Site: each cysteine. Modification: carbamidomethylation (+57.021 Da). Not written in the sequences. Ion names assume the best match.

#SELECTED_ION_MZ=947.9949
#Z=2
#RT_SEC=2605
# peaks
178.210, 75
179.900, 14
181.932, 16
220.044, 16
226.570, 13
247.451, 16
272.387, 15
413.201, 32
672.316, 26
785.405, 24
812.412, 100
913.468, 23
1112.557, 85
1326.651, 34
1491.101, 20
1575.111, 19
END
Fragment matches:
672.316  y6+
785.405  y7+ +L
913.468  y8+ +Q
1112.557  y11+ +GAA
1326.651  y13+ +DV
812.412  y16++ +PTV
413.201  int. PTVD
Assignment: TGIPTVDVGAAQLAMHSAR
Confidence: highly likely
Theoretical neutral mass: 1893.9731 Da
Mass error: +1.1 ppm
Share of listed intensity explained: 61%
From protein: Probable M18 family aminopeptidase 2 (apeB, I7FLC6)
Taxon: Mycolicibacterium smegmatis

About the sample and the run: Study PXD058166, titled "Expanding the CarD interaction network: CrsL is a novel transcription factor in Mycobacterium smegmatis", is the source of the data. Source species: Mycolicibacterium smegmatis. Sample details: material: cells; genotype: ApeB-FLAG; treatment: anhydrotetracycline induction; dose: 10 ng/mL anhydrotetracycline; time: exponential phase (6 h); medium: Middlebrook 7H9 with 0.2% glycerol and 0.05% Tween 80; extract: anti-FLAG immunoprecipitation eluate. Digestion enzyme: trypsin. Instrument = Orbitrap Fusion Lumos; fragmentation = HCD.